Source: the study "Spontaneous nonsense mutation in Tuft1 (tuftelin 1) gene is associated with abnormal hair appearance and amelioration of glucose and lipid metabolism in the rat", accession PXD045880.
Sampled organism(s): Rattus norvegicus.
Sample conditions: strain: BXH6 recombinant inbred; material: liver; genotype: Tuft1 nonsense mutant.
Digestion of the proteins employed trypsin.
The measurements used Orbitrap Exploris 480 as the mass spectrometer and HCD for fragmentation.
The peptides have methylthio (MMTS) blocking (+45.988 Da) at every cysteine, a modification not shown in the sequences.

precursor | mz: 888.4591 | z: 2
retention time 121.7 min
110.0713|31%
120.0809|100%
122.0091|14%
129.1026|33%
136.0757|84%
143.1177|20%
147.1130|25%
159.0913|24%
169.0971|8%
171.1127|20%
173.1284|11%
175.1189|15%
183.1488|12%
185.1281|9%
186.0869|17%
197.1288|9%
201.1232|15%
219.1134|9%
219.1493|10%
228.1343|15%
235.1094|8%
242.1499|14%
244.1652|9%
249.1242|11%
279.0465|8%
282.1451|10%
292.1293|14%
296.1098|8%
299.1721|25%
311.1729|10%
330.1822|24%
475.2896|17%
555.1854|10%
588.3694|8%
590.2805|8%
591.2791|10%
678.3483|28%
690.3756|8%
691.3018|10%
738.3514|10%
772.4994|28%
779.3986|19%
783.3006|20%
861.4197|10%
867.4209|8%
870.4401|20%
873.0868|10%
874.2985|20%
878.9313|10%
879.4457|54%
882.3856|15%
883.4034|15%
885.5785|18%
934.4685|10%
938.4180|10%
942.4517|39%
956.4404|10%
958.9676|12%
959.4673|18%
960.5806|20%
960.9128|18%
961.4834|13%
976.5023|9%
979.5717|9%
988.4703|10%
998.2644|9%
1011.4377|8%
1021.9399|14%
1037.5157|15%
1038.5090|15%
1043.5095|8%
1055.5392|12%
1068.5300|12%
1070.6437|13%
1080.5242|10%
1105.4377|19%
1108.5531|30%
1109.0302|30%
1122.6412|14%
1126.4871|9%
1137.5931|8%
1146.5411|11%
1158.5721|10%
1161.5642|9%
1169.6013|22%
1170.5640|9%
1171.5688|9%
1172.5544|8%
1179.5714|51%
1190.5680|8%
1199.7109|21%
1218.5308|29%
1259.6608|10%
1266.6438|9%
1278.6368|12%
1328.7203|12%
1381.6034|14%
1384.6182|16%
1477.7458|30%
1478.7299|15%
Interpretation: QGICEENAIALLSAAVK (almost certain)
Mods: only the fixed ones; Precursor mass error: +4.4 ppm; Intensity explained: 20%; Cleavages seen: 10 of 16; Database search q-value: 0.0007; Protein: RCC1 and BTB domain-containing protein 2 (Rcbtb2, Q6P798); Protein positions: 485-501; Protein's organism: Rattus norvegicus
Peak annotations: 129.1026 is y1-H2O, 147.1130 is y1, 186.0869 is b2, 282.1451 is b3-NH3, 299.1721 is b3, 475.2896 is y5, 588.3694 is y6, 772.4994 is y8, 874.2985 is b8-NH3, 879.4457 is prec-H2O(2+), 885.5785 is y9, 1070.6437 is y11, 1199.7109 is y12, 1328.7203 is y13, 1477.7458 is y14